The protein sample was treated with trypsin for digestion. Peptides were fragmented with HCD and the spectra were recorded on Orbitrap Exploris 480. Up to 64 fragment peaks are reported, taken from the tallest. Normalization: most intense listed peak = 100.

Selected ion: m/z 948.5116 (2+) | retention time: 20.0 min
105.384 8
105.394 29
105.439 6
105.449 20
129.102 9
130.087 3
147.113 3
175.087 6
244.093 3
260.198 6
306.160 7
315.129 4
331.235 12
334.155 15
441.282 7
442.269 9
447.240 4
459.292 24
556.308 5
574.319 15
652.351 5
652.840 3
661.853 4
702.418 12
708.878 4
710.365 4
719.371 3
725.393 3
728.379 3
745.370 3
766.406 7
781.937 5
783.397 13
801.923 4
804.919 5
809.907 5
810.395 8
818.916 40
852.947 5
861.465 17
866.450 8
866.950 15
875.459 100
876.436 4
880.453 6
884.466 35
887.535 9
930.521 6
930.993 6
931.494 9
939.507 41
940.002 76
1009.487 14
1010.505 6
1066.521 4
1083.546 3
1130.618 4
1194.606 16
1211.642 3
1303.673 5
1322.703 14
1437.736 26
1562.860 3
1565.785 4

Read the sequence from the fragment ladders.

Precursor: m/z 948.5116; charge: 2+; neutral mass: 1895.009 Da.

y series, C-terminal residue first, counted from water plus a proton (19.018):
y1 147.113: +128.095 = K
y2 260.198: +113.085 = L/I
y3 331.235: +71.037 = A
y4 459.292: +128.057 = Q
y5 574.319: +115.027 = D
y6 702.418: +128.099 = K
y8 887.535: +185.117 = a gap that may be G + K (this step gives no order)
y10 1130.618: +243.083 = a gap that may be D + Q, or E + N, or G + W (this step gives no order)
y ion 1562.860: +432.242 = a gap, not read here
Taking the last y ion from MH+ leaves 333.16 = a gap that may be F + W (this step gives no order)

b series (read from the N-terminus; start 1.007, a proton):
b2 334.155: +333.148 = a gap that may be F + W (this step gives no order)
b3 447.240: +113.085 = L/I
b5 766.406: +319.166 = a gap that may be R + Y (this step gives no order)
b6 880.453: +114.047 = N
b7 1009.487: +129.034 = E
b8 1066.521: +57.034 = G
b9 1194.606: +128.085 = K
b10 1322.703: +128.097 = K
b11 1437.736: +115.033 = D
b12 1565.785: +128.049 = Q
MH+ less water exceeds the last b ion by 312.22, corresponding to a mass that would fit R + R

That gives (333.148 Da)L(319.166 Da)NEGKKDQALK; these steps do not settle the rest. Read L as L or I.

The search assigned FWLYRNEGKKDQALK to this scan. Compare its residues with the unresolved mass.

FW weighs 333.148, for the gap of 333.148.
YR weighs 319.164, for the gap of 319.166.
Whole peptide: calculated 1895.005 Da, measured 1895.009.

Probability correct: 99%
Annotation:
875.459 → b14^2
940.002 → precursor-NH3^2
939.507 → precursor-H2O^2
818.916 → b13^2
1437.736 → b11
459.292 → y4
1194.606 → b9
334.155 → b2
574.319 → y5
866.950 → b14-NH3^2
1322.703 → b10
1009.487 → b7
783.397 → b12^2
331.235 → y3
702.418 → y6
887.535 → y8
442.269 → y4-NH3
129.102 → y1-H2O
866.450 → b14-H2O^2
810.395 → b13-NH3^2
306.160 → a2
766.406 → b5
441.282 → y4-H2O
260.198 → y2
880.453 → b6
781.937 → y13^2
556.308 → y5-H2O
809.907 → b13-H2O^2
447.240 → b3
1565.785 → b12
315.129 → internal-DQA
661.853 → b10^2
710.365 → b11-H2O^2
1066.521 → b8
1130.618 → y10
147.113 → y1
719.371 → b11^2
130.087 → y1-NH3
725.393 → y12^2
1562.860 → y13
244.093 → internal-NE